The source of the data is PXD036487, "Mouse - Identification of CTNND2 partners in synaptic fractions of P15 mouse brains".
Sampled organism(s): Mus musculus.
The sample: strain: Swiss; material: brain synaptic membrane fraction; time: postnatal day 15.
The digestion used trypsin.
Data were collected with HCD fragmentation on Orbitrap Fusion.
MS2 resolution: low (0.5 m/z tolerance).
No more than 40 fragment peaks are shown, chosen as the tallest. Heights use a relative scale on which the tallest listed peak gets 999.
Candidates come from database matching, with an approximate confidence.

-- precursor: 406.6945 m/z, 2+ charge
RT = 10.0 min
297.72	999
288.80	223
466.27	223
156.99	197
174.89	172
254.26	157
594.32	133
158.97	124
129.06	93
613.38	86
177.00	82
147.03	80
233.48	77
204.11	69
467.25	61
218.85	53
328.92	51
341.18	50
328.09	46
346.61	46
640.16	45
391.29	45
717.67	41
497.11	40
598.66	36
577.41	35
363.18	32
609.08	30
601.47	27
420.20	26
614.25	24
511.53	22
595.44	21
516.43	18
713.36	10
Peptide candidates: {"CDPRHGK": "confident"}
Chemical formula: C32H53N13O10S; Calculated mass: 811.3759 Da; Precursor mass error: -1.8 ppm; Explained intensity: 44%; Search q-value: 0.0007; Neutral mass: 811.374 Da; Stretches of unproven order: C1-D2, P3-R4
Ions assigned: 129.06 -> y1-H2O, 147.03 -> y1, 204.11 -> y2, 218.85 -> b2, 297.72 -> y5++, 341.18 -> y3, 594.32 -> y5, 595.44 -> y5 iso1, 609.08 -> b5